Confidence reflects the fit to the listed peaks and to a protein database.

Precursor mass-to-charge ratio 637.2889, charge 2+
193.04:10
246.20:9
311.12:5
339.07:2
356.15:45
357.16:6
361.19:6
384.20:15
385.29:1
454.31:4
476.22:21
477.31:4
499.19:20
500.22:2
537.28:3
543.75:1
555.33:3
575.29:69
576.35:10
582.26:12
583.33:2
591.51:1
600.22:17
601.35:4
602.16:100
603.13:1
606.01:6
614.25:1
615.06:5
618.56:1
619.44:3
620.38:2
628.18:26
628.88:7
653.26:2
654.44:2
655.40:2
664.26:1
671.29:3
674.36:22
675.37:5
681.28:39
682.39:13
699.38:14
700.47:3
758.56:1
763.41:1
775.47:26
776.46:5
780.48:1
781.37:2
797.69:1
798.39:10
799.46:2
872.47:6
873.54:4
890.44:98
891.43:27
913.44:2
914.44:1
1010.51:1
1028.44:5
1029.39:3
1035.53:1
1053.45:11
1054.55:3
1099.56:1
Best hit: (cam)-YYDTVVDDAR, moderate
Observed mass: 1272.563 Da
Interpreted peaks:
890.44 y8
575.29 y5
356.15 a2
681.28 b5-H2O
891.43 y8 13C
628.18 prec-H2O(2+)
775.47 y7
674.36 y6
476.22 y4
499.19 b3
600.22 b4
384.20 b2
699.38 b5
682.39 b5-H2O 13C
582.26 b4-H2O
1053.45 y9
576.35 y5 13C
193.04 a1
798.39 b6
246.20 y2
361.19 y3
872.47 y8-H2O
776.46 y7 13C
675.37 y6 13C
1028.44 b8
601.35 b4 13C
873.54 y8-H2O 13C
477.31 y4 13C
1054.55 y9 13C
700.47 b5 13C
1029.39 b8 13C
671.29 a5
500.22 b3 13C
799.46 b6 13C
913.44 b7
583.33 b4-H2O 13C
385.29 b2 13C
914.44 b7 13C

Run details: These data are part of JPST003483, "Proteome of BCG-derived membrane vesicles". Species: Mycobacterium tuberculosis variant bovis BCG. The proteomes of membrane vesicles (extracellular vesicles) from Mycobacterium bovis BCG were compared between two culture conditions: static culture in Sauton's medium, used for vaccine production, and planktonic culture in Mueller-Hinton II broth. Two samples came from each condition. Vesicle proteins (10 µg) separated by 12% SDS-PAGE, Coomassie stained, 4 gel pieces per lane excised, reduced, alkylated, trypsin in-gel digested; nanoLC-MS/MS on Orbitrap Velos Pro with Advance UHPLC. Sample details: strain: BCG; material: membrane vesicles; extract: SDS-PAGE in-gel tryptic digest. Digested with trypsin. What were the spectra measured on? LTQ Orbitrap Velos Pro. Expect fragment mass errors of up to 0.5 m/z.